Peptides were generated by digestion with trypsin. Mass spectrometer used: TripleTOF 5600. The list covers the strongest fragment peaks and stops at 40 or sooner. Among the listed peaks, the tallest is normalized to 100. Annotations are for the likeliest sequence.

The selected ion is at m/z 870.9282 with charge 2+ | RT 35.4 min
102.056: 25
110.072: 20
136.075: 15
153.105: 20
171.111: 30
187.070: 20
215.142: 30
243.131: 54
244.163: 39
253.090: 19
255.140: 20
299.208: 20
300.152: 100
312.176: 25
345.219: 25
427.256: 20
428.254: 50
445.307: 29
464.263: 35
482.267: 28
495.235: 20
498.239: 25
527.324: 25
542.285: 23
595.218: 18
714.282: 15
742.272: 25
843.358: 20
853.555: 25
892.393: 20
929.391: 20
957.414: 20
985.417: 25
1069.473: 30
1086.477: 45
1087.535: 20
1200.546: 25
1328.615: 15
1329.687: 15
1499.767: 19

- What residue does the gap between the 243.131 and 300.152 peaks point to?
  The observed gap, 57.021, agrees with the residue mass of glycine (G), 57.021.

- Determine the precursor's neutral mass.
  Neutral mass: 1739.842 Da; formula: (m/z − 1.00728) × 2.

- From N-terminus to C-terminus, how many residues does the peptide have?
  15 residues long.

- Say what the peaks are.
  244.163 (y2) | 482.267 (y4) | 985.417 (y8) | 1086.477 (y9) | 1328.615 (y11) | 243.131 (b2) | 300.152 (b3) | 542.285 (b5) | 464.263 (y4-H2O) | 215.142 (a2) | 171.111 (internal GL) | 187.070 (internal EG) | 253.090 (internal DH) | 110.072 (imm H)

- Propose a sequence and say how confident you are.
  1. LEGLELTDC(+57.02)LDHTPK (99%)